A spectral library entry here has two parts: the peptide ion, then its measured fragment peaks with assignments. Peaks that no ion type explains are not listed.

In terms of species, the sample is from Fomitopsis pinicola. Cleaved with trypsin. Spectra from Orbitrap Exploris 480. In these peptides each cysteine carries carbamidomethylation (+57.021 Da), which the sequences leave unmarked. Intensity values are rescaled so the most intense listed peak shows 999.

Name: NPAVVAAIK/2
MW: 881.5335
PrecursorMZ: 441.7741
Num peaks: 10
129.102 999 y1-H2O+
130.085 268 y1-NH3+
147.113 620 y1+
184.108 198 a2+
260.197 321 y2+
384.753 371 y8++
402.272 454 y4+
501.339 248 y5+
600.410 255 y6+
671.445 310 y7+
How sure: 0.99

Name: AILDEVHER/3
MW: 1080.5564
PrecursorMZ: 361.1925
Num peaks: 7
157.133 999 a2+
175.120 371 y1+
304.164 125 y2+
441.221 367 y3+
540.297 220 y4+
669.331 398 y5+
784.361 514 y6+
How sure: 0.99

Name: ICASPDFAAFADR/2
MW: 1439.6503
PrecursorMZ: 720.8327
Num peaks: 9
120.080 695 Imm-F
175.119 498 y1+
274.123 511 b2+
319.106 227 int. CAS
361.177 164 y3+
797.400 425 y7+
1009.467 999 y9+
1096.509 336 y10+
1167.543 571 y11+
How sure: 0.99